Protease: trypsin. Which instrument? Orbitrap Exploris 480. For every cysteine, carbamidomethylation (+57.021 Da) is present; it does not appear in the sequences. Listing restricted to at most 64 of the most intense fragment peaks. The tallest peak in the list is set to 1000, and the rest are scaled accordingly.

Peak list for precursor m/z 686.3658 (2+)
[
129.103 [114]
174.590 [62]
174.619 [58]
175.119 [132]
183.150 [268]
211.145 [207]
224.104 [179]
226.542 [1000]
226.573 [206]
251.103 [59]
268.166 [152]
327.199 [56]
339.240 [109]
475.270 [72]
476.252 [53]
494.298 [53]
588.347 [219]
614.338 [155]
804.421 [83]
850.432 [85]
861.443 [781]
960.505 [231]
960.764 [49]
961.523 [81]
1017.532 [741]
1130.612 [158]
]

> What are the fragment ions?
175.119 y1 +R
588.347 y6
804.421 y8 +TD
861.443 y9 +G
960.505 y10 +V
1017.532 y11 +G
1130.612 y12 +L
614.338 y13++ +P
224.104 b3-H2O
183.150 PL-CO internal
211.145 PL internal
268.166 PLG internal

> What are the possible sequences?
  GSPLGVGTDIGGSVR	very high, 99%

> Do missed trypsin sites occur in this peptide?
The peptide contains none.